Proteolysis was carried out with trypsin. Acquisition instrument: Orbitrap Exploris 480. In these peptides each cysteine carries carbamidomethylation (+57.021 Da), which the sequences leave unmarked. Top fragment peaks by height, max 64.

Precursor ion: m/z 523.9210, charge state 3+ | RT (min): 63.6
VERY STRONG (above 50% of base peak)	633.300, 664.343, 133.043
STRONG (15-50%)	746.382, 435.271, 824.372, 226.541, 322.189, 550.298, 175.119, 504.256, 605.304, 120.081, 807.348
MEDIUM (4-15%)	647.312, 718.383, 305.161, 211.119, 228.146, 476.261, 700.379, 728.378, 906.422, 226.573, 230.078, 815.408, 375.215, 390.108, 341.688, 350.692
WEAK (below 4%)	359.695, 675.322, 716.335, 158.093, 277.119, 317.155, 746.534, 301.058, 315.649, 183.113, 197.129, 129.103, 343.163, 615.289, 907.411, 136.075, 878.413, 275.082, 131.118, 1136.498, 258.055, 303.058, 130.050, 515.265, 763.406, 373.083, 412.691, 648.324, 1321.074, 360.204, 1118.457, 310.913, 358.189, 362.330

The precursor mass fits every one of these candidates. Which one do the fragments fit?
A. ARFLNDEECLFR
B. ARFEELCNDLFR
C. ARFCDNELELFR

B, that is, ARFEELCNDLFR. Match counts for b and y ions: 5 for A, 14 for B and 5 for C.

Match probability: 0.99
Fragment matches:
m/z 175.119: y1
m/z 322.189: y2
m/z 435.271: y3
m/z 550.298: y4
m/z 664.343: y5
m/z 824.372: y6
m/z 412.691: y6²⁺
m/z 228.146: b2
m/z 375.215: b3
m/z 504.256: b4
m/z 633.300: b5
m/z 317.155: b5²⁺
m/z 746.382: b6
m/z 906.422: b7
m/z 158.093: y1-NH3
m/z 305.161: y2-NH3
m/z 647.312: y5-NH3
m/z 807.348: y6-NH3
m/z 211.119: b2-NH3
m/z 358.189: b3-NH3
m/z 615.289: b5-H2O
m/z 728.378: b6-H2O
m/z 1118.457: b9-NH3
m/z 476.261: a4
m/z 605.304: a5
m/z 230.078: internal-ND
m/z 275.082: internal-CN
m/z 277.119: internal-FE
m/z 343.163: internal-NDL
m/z 390.108: internal-CND
m/z 120.081: Imm-F
m/z 133.043: Imm-C(cam)